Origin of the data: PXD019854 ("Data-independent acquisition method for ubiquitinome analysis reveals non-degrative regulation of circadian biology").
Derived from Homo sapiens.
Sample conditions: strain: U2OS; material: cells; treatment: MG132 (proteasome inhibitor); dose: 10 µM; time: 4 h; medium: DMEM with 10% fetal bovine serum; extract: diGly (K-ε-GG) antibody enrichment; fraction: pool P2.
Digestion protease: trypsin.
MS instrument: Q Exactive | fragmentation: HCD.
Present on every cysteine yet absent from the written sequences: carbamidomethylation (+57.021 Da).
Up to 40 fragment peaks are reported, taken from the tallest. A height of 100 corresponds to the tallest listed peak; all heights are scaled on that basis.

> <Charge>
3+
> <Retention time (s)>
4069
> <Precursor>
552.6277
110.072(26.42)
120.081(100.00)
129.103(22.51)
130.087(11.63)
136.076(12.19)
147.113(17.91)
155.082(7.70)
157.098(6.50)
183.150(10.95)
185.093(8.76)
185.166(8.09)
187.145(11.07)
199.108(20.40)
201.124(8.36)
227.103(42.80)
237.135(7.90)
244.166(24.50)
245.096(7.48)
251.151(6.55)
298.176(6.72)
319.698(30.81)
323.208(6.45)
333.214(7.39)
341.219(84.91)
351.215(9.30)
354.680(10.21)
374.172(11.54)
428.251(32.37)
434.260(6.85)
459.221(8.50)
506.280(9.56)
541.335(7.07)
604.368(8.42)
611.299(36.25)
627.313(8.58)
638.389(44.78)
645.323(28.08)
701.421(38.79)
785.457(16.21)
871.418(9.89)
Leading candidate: SK[GG]ESVPEFPLSPPK
Conf.: 99%
PTMs: a diglycine remnant of ubiquitin on K2
Formula: C75H118N18O24
Monoisotopic mass: 1654.8566 Da
Intensity explained: 73%
Bond coverage: 9 of 13
Protein: Stathmin (STMN1, P16949)
Taxon: Homo sapiens
Ions assigned: y1+ = 147.113, y2+ = 244.166, y3+ = 341.219, y4+ = 428.251, y5+ = 541.335, y6+ = 638.389, y6++ = 319.698, y7+ = 785.457, y9++ = 506.280, b3+ = 459.221, b5+ = 645.323, b7+ = 871.418, y1-H2O+ = 129.103, y1-NH3+ = 130.087, y3-H2O+ = 323.208, b5-H2O+ = 627.313, int(SP-CO) = 157.098, int(SP) = 185.093, int(PE-CO) = 199.108, int(LS) = 201.124, int(PE) = 227.103, int(PLS) = 298.176, int(PEF) = 374.172, F immonium = 120.081